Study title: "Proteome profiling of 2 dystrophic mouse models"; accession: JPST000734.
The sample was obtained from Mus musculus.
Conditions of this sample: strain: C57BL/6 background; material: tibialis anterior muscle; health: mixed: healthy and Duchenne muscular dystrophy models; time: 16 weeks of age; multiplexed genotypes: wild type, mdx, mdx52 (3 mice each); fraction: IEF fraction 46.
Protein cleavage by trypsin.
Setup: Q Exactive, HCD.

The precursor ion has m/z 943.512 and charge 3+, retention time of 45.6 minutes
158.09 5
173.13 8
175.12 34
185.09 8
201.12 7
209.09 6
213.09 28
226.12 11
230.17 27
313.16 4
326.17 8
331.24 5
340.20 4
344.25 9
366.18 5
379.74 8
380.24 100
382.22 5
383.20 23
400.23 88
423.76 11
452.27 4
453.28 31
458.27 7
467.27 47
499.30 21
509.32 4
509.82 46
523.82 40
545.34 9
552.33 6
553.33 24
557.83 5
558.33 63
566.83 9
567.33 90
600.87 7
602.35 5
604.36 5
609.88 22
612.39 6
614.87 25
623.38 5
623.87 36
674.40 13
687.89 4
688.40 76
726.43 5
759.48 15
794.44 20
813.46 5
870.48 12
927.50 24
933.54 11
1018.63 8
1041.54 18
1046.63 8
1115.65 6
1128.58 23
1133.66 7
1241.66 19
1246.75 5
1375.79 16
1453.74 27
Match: [TMT6plex]-GK[TMT6plex]DSSISLEPDLSNGGSNIVPQR
Estimated probability: 99%
Competing matches: none
PTMs: a TMT 6/10/11-plex tag on the N-terminus and a TMT 6/10/11-plex tag on K2 | Chemical formula: C114[13C]8H204N32[15N]2O42 | Intensity explained: 81% | Bonds covered: 18 of 22
Fragment ions: y1 = 175.12, y3 = 400.23, y4 = 499.30, y5 = 612.39, y6 = 726.43, y7 = 813.46, y8 = 870.48, y9 = 927.50, y10 = 1041.54, y11 = 1128.58, y12 = 1241.66, y14 = 1453.74, b3 = 759.48, b3++ = 380.24, b4++ = 423.76, b5 = 933.54, b5++ = 467.27, b6 = 1046.63, b6++ = 523.82, b7 = 1133.66, b7++ = 567.33, b8 = 1246.75, b8++ = 623.87, b9 = 1375.79, b9++ = 688.40, b11++ = 794.44, y1-NH3 = 158.09, y3-H2O = 382.22, y3-NH3 = 383.20, b5-H2O++ = 458.27, b7-H2O = 1115.65, b7-H2O++ = 558.33, b8-H2O++ = 614.87, a6 = 1018.63, internal SI-CO = 173.13, internal PD-CO = 185.09, internal SI = 201.12, internal PD = 213.09, internal PQ = 226.12, internal PDL = 326.17, intact tag = 230.17